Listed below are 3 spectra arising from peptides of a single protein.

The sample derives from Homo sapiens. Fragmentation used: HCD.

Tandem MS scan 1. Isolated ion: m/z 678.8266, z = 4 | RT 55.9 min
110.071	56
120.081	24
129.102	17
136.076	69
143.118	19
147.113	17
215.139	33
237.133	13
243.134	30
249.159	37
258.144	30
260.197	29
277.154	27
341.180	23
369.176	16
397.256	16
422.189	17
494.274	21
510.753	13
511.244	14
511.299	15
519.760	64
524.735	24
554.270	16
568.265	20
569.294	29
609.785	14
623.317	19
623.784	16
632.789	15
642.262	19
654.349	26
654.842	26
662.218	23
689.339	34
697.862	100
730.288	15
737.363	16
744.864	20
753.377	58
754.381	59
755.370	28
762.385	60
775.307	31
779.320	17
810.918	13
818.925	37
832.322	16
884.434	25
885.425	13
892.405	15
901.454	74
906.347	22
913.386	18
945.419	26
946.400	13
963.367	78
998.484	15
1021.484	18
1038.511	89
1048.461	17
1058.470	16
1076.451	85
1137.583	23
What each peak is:
110.071	imm H
120.081	imm F
129.102	y1-H2O
136.076	imm Y
147.113	y1
215.139	int(LE-CO)
237.133	int(VH)
243.134	int(LE)
258.144	int(SGL)
260.197	y2
397.256	y3
494.274	y4-NH3
510.753	y8-H2O++
511.244	y8-NH3++
511.299	y4
519.760	y8++
569.294	y9++
623.317	y5-NH3
654.349	y11++
662.218	b5
697.862	y12++
737.363	y6-NH3
753.377	y13-H2O++
754.381	y6
762.385	y13++
775.307	b6
818.925	y14++
901.454	y7
906.347	b7
963.367	b8
1021.484	y8-NH3
1038.511	y8
1048.461	a9
1076.451	b9
1137.583	y9
Best candidate: YMDHDLMGLLESGLVHFNENHIK
Assignment confidence: 99%

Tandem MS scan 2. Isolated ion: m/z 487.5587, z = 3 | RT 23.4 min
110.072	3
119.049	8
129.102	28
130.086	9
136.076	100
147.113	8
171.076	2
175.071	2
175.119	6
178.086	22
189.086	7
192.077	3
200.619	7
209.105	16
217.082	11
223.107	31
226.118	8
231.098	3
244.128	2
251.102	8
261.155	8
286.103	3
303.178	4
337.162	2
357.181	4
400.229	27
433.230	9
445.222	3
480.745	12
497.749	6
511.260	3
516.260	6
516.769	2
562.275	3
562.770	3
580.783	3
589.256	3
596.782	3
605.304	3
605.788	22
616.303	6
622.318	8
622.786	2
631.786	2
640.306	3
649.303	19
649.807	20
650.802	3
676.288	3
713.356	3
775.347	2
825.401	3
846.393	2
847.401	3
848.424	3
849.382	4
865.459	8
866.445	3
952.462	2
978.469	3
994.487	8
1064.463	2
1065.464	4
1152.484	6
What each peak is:
129.102	y1-H2O
130.086	y1-NH3
136.076	imm Y
147.113	y1
175.071	int(SS)
189.086	int(SE-CO)
217.082	int(SE)
223.107	a2
244.128	y2-NH3
251.102	b2
261.155	y2
433.230	y7++
497.749	y8++
562.275	y9++
596.782	y10-H2O++
605.788	y10++
622.318	y5
640.306	y11-H2O++
649.303	y11++
649.807	y11++ iso1
848.424	y7-NH3
865.459	y7
994.487	y8
Best candidate: YSSEESRPYTNK
Assignment confidence: 99%

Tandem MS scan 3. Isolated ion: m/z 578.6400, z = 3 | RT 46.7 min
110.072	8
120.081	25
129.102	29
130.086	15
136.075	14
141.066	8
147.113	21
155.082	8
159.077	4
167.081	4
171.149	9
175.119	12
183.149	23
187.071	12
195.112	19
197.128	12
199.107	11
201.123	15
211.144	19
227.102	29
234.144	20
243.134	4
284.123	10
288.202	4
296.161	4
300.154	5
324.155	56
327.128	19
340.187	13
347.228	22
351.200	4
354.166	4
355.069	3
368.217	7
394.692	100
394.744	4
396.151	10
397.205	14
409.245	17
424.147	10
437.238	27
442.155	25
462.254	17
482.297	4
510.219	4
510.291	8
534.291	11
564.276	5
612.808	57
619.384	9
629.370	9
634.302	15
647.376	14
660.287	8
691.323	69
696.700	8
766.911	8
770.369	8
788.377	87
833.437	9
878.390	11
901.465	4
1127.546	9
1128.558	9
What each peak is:
129.102	y1-H2O
130.086	y1-NH3
147.113	y1
155.082	int(PG)
159.077	a2
183.149	int(LP-CO)
187.071	b2
195.112	int(PP)
199.107	int(PE-CO)
201.123	int(LS)
211.144	int(LP)
227.102	int(PE)
234.144	y2
243.134	int(EL)
300.154	b3
324.155	int(PPE)
327.128	int(PGGD)
340.187	int(PEL)
347.228	y3
394.692	y8++
397.205	b4
437.238	int(LPPE)
442.155	int(PGGDD)
462.254	y4
482.297	a5
510.291	b5
534.291	int(PLPPE)
564.276	y11++
612.808	y12++
634.302	y6
647.376	int(PLPPEL)
691.323	y7
770.369	y8-H2O
788.377	y8
833.437	b8
901.465	y9
1127.546	y11
1128.558	y11 iso1
Best candidate: ADLPLPPELPGGDDLSK
Assignment confidence: 90%

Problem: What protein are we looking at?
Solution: Cyclin-dependent kinase 13 (CDK13, Q14004).